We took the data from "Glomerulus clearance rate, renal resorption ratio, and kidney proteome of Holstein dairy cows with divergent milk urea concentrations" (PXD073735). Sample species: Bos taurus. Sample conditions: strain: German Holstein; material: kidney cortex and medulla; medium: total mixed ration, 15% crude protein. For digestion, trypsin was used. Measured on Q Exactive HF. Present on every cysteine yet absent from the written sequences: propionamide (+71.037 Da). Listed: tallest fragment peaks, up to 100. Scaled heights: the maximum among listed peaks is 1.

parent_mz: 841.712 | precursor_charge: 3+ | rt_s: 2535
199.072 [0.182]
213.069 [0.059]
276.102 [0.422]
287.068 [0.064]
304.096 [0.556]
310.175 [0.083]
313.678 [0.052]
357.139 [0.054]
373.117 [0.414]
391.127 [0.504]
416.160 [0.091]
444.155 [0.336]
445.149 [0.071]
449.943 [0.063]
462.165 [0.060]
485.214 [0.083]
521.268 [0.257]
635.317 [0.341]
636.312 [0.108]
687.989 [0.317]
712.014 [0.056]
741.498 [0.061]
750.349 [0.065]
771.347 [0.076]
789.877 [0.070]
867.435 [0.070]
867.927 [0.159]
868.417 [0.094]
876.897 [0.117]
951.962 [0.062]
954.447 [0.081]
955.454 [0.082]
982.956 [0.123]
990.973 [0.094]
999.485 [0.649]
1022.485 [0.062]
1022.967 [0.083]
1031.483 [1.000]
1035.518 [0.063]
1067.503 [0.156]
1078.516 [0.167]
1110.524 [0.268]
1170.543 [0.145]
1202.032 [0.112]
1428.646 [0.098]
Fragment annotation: a2 (276.10); b2 (304.10); y2 (310.18); b3-H2O (373.12); b3 (391.13); b4-H2O (444.16); b4 (462.17); internal PGCGV (485.21); y4 (521.27); y5 (635.32); y6 (750.35); y14++ (867.44); y15++ (954.45); y16++ (982.96); y17-CH4SO++ (999.49); y17-H2O++ (1022.49); y17-NH3++ (1022.97); y17++ (1031.48); y19-CH4SO++ (1078.52); y19++ (1110.52)
First choice: CESAPGCGVWQRPM[+15.9949]IDNPNYK
Confidence: 99%
Could also be: nothing close
Formula: C107H163N31O34S3; Theoretical neutral mass: 2522.1141 Da; Bond coverage: 10 of 20; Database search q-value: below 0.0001; From protein: Calnexin (CANX, A7Z066); Location: 361-381; Protein's organism: Bos taurus; Precursor neutral mass: 2522.114 Da; Residues whose order the peaks leave open: C1-E2, G8-I15, P18-N19, Y20-K21